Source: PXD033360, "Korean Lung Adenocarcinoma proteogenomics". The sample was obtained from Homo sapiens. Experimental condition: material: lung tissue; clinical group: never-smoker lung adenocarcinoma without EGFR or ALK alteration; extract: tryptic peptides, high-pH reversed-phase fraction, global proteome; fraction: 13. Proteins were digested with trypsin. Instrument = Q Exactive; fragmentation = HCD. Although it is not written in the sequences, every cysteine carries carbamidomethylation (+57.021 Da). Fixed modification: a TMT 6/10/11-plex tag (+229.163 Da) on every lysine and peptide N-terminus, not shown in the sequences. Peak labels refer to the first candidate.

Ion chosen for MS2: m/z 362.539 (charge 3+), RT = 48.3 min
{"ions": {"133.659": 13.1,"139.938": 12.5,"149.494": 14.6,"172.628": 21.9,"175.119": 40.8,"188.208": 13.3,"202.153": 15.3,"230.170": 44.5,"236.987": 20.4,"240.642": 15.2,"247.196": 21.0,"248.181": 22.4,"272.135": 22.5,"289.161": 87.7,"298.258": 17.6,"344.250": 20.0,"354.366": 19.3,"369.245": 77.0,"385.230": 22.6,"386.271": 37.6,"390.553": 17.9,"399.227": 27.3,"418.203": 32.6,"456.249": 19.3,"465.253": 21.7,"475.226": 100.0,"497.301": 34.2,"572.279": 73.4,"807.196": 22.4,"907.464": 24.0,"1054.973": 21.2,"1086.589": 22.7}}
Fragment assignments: {"475.23": "y4", "289.16": "y2", "572.28": "y5", "230.17": "intact tag", "175.12": "y1", "386.27": "b1", "497.30": "b2-NH3", "418.20": "y3", "399.23": "b5 2+", "272.14": "y2-NH3", "456.25": "b6 2+"}
Call: RQPGENR (confidence 99%)
Modified residues: only the fixed ones
Chemical formula: C41[13C]4H77N16[15N]O14
Matched intensity: 53%
Protein's organism: Homo sapiens
Measured neutral mass: 1084.595 Da